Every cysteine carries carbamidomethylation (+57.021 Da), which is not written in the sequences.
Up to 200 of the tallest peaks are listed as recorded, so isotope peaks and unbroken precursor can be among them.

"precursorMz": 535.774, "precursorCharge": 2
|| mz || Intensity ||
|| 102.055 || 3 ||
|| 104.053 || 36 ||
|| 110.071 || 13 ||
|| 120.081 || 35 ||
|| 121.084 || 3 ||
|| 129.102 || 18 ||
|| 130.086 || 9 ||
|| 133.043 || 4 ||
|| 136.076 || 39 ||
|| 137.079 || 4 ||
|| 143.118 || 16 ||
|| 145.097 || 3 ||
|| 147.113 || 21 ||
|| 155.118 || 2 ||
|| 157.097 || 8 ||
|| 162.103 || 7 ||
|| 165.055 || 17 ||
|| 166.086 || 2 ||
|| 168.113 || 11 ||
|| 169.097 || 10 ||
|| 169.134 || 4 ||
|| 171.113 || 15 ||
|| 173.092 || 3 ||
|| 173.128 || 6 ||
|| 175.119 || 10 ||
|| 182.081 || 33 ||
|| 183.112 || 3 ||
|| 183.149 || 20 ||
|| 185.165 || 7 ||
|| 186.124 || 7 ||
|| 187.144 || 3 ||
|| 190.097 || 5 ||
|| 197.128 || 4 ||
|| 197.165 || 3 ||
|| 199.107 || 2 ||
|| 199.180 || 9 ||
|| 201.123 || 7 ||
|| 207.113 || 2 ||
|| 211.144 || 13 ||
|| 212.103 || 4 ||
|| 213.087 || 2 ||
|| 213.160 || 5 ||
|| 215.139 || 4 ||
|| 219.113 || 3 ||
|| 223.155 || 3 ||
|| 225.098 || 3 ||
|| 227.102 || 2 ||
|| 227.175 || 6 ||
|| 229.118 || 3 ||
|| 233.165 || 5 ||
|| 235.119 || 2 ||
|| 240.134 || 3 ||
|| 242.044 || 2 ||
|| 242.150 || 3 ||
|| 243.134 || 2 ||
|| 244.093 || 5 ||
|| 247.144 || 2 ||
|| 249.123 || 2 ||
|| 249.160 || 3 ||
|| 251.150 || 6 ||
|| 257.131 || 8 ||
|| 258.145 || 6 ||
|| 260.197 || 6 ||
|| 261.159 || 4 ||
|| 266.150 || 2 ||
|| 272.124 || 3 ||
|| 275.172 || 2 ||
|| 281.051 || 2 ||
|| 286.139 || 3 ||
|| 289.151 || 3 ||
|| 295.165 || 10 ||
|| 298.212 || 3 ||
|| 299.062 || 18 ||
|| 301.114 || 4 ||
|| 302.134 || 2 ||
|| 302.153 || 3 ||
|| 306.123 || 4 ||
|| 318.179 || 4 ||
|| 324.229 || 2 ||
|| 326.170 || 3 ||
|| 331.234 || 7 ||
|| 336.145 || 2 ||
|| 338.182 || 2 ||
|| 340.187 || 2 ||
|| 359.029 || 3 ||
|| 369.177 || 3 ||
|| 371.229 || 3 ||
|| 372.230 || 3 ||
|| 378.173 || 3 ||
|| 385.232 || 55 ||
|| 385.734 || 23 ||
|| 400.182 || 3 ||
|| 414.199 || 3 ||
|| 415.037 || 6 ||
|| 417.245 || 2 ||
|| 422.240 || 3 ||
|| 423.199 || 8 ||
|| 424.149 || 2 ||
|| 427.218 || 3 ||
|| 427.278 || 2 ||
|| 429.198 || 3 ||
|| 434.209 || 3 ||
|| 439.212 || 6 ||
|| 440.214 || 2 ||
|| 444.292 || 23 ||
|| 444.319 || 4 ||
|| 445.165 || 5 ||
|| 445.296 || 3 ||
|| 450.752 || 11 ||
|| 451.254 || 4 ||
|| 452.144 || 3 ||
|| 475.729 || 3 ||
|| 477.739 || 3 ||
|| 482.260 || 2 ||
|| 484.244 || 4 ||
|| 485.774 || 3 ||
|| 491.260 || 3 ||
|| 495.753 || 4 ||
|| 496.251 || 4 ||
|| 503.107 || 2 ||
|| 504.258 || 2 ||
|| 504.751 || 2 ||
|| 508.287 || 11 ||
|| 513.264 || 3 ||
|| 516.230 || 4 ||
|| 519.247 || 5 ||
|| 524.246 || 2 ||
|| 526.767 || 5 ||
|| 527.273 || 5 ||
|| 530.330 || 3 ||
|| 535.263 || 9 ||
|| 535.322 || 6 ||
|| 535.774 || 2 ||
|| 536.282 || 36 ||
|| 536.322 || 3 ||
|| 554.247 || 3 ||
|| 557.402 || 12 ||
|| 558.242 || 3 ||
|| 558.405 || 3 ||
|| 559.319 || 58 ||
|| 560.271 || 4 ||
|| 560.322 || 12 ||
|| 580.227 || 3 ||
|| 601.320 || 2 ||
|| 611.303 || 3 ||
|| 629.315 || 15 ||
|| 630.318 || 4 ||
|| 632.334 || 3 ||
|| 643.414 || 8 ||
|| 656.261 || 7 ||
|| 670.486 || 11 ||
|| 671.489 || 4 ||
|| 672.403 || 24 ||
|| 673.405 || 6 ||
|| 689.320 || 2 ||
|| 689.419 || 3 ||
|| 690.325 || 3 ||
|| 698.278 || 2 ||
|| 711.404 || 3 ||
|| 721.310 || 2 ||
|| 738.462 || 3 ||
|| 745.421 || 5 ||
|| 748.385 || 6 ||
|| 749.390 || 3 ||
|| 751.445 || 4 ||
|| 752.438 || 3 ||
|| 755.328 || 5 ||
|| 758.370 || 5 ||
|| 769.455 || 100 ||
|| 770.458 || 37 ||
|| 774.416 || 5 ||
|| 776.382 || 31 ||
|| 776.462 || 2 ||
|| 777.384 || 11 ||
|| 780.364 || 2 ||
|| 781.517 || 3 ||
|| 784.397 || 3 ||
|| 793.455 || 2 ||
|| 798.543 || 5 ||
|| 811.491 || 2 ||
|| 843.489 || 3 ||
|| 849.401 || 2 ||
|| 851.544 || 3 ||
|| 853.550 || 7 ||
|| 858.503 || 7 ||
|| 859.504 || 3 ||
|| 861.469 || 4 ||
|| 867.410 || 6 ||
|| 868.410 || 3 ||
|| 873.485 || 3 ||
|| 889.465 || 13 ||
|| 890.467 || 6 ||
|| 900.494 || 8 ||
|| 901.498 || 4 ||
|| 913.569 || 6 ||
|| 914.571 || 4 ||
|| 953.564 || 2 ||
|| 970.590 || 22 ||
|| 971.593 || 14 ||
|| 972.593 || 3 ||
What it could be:
  KEEELFLY (leaning)
Explained peaks: imm E = 102.06, imm F = 120.08, imm F isotope = 121.08, imm Y = 136.08, imm Y isotope = 137.08, y1 = 182.08, b2-H2O = 240.13, b2 = 258.15, y2 = 295.17, b3-H2O = 369.18, b4 = 516.23, p-H2O++ = 526.77, p-H2O++ isotope = 527.27, p++ = 535.77, a5 = 601.32, b5-H2O = 611.30, b5 = 629.32, b5 isotope = 630.32, a6 = 748.39, a6 isotope = 749.39, b6-H2O = 758.37, b6 = 776.38, b6 isotope = 777.38, a7 = 861.47, b7 = 889.47, b7 isotope = 890.47

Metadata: Material from Homo sapiens was analysed. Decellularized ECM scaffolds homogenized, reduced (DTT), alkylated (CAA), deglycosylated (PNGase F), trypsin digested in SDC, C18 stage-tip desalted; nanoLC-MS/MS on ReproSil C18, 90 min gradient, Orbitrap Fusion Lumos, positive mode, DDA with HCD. Enzyme used for proteolysis: trypsin. Run on Orbitrap Fusion Lumos, fragmented with HCD.